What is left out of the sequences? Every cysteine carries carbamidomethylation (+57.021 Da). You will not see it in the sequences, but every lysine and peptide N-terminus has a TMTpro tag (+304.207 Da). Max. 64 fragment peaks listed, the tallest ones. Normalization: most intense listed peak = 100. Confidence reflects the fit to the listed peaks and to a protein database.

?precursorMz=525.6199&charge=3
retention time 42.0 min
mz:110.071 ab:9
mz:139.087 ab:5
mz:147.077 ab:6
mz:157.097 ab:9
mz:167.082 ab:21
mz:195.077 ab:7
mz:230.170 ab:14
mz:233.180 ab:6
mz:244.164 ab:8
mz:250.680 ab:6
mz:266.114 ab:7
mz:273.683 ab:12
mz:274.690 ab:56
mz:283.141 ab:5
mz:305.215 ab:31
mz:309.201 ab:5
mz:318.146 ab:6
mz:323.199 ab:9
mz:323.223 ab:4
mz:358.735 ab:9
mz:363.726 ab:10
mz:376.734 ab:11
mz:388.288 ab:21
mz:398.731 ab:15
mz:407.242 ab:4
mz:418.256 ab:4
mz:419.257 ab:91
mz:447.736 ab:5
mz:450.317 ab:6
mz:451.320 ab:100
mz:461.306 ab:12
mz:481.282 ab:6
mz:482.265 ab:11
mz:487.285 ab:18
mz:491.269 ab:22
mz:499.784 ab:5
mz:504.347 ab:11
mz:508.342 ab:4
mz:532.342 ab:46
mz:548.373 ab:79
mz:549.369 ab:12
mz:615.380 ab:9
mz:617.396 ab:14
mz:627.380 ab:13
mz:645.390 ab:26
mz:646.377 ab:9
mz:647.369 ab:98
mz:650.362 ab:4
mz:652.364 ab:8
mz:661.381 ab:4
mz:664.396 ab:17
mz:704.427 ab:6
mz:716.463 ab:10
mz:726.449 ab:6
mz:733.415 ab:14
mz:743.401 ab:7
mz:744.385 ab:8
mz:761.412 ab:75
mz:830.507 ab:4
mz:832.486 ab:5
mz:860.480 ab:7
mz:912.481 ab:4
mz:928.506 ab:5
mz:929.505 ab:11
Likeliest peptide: NLDNVS(ph)PK, 99%
PTMs: phosphorylation on S6
Molecular formula: C53[13C]14H114N13[15N]4O23P
Precursor mass error: +1.0 ppm
Intensity explained: 63%
Bond coverage: 7 of 7
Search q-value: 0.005
Organism: Homo sapiens
Stretches of unproven order: none
Annotation:
451.320 → y1
548.373 → y2
274.690 → y2^2+
419.257 → b1
532.342 → b2
647.369 → b3
761.412 → b4
860.480 → b5
617.396 → y3-H3PO4
309.201 → y3-H3PO4^2+
716.463 → y4-H3PO4
358.735 → y4-H3PO4^2+
830.507 → y5-H3PO4
743.401 → b4-H2O
744.385 → b4-NH3
929.505 → b6-H3PO4
504.347 → a2
733.415 → a4
832.486 → a5
305.215 → whole tag

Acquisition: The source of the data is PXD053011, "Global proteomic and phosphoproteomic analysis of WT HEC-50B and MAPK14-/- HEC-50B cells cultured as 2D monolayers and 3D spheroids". Derived from Homo sapiens. Experimental condition: strain: HEC-50B; material: cells; time: 12 days culture; extract: phosphopeptides (Fe-NTA enrichment); mixed conditions: wild type and MAPK14 knockout, 2D monolayer and 3D spheroid; fraction: 4. The digesting enzyme was trypsin. Setup: Orbitrap Exploris 480, HCD.